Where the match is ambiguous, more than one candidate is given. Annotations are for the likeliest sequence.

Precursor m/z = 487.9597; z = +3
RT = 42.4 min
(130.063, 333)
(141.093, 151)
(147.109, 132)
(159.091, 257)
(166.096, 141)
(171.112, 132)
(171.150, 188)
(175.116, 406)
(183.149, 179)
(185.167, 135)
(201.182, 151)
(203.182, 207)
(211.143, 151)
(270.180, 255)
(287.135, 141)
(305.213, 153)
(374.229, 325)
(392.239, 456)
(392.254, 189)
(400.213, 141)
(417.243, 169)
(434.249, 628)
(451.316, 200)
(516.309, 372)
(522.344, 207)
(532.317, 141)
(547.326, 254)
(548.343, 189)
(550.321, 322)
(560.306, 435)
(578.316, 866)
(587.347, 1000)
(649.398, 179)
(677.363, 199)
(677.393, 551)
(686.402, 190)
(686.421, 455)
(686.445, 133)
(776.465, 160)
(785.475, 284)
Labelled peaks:
175.116 y1 +R
417.243 y3 +LE
516.309 y4 +V
587.347 y5 +A
686.421 y6 +V
785.475 y7 +V
392.239 b1 +(+304.21)-S
578.316 b2 +W
677.393 b3 +V
776.465 b4 +V
287.135 y2-NH3
400.213 y3-NH3
560.306 b2-H2O
550.321 a2
649.398 a3
171.112 internal VA
270.180 internal VVA
159.091 W immonium
Leading candidate: (+304.21)-SWVVVAVLER (near certain)
Precursor error: -5.8 ppm
Explained intensity: 59%
Bonds covered: 8 of 9
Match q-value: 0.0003
Protein match: Small ribosomal subunit protein uS17 (rps17, A0A097QTH5)
Location: 98-107
Organism: Thermococcus eurythermalis

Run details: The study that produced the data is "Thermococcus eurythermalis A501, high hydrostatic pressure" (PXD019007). Sample: Thermococcus eurythermalis. Conditions of this sample: strain: A501; material: cells; medium: Thermococcales rich medium; genome: CP008887-CP008888. The proteins had been digested by trypsin. Recorded on TripleTOF 5600.